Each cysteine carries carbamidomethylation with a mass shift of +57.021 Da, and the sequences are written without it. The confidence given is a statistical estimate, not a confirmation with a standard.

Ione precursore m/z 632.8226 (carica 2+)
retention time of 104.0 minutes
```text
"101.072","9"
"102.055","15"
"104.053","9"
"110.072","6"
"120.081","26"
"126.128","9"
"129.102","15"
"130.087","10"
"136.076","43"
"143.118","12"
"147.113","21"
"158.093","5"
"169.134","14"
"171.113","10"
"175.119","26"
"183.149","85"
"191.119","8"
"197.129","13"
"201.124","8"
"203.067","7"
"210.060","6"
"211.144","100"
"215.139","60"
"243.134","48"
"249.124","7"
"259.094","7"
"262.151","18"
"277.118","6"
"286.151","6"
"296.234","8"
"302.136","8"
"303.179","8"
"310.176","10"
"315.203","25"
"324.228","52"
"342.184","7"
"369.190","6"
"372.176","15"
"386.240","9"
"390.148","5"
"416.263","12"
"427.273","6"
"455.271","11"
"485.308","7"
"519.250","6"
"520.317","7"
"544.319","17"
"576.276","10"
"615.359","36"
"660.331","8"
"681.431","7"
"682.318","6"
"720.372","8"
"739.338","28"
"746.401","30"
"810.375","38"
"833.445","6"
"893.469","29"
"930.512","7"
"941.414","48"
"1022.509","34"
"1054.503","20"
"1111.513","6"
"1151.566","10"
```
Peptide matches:
  LEEFMAQLQR (prob. 0.99)
Modifications: none
Elemental formula: C55H89N15O17S
Monoisotopic mass: 1263.6282 Da
Precursor mass error: +2.0 ppm
Backbone bonds with an ion: 9 of 9
From protein: Dynamin-like GTPase OPA1, mitochondrial (eat-3, Q18965)
Observed mass: 1263.631 Da
Residues whose order the peaks leave open: none
What each peak is: immonium Q = 101.072 | immonium E = 102.055 | immonium M = 104.053 | immonium F = 120.081 | y1-NH3 = 158.093 | y1 = 175.119 | a2 = 215.139 | b2 = 243.134 | y2-NH3 = 286.151 | y2 = 303.179 | b3 = 372.176 | y3 = 416.263 | b4 = 519.250 | y4 = 544.319 | y9^2 = 576.276 | y5 = 615.359 | y6 = 746.401 | y7 = 893.469 | y8 = 1022.509 | y9 = 1151.566

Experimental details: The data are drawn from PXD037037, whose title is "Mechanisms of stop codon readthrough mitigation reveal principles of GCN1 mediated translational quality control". Species listed for the study: Caenorhabditis elegans and Homo sapiens. The study examines how metazoan cells clear proteins made by stop codon readthrough into the 3′UTR, involving the BAG6 chaperone complex and the ribosome collision sensor GCN1. Proteomics covers affinity pull-downs (GFP-Trap interactome and mRNA pull-down of a YFP reporter) from C. elegans and samples from human HEK293 cells. The digesting enzyme was trypsin. Fragmentation was carried out by HCD, with Q Exactive HF as the instrument.